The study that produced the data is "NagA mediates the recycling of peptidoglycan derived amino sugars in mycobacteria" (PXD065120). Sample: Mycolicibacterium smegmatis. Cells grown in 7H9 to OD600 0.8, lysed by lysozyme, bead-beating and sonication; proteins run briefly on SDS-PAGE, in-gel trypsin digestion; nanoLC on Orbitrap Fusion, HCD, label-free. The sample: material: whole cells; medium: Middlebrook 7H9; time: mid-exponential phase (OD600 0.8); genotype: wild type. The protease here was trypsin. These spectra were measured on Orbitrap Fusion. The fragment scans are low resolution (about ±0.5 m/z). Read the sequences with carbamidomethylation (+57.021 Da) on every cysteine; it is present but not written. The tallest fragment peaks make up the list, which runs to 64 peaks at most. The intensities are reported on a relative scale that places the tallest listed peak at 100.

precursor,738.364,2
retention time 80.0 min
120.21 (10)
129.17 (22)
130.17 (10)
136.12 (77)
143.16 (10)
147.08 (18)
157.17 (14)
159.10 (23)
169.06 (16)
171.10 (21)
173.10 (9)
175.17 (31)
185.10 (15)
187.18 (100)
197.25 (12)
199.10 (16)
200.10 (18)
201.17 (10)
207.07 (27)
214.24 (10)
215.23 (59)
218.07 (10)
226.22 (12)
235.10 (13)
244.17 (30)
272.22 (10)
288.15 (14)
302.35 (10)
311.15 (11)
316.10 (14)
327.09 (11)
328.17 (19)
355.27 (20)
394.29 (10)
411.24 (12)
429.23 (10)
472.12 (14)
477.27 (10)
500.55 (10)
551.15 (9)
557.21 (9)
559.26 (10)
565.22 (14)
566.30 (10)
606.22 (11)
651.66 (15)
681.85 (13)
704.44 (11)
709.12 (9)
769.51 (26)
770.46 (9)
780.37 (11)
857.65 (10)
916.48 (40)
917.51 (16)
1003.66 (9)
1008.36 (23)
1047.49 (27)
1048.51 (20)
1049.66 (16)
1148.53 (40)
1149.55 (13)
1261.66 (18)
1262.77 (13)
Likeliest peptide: TIITMFYENSTR, probability 0.99
Elemental formula: C65H102N16O21S | Share of listed intensity explained: 50% | Bonds covered: 8 of 11 | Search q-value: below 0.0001 | Protein match: Aspartate carbamoyltransferase catalytic subunit (pyrB, A0QWS1) | Residues: 46-57
Fragment matches: 175.17 y(1), 477.27 y(4), 606.22 y(5), 769.51 y(6), 916.48 y(7), 1047.49 y(8), 1148.53 y(9), 1261.66 y(10), 215.23 b(2), 328.17 b(3), 429.23 b(4), 157.17 y(1)-H2O, 197.25 b(2)-H2O, 411.24 b(4)-H2O, 187.18 a(2), 120.21 immonium F, 136.12 immonium Y, 770.46 y(6) isotope, 917.51 y(7) isotope, 1048.51 y(8) isotope, 1149.55 y(9) isotope, 1262.77 y(10) isotope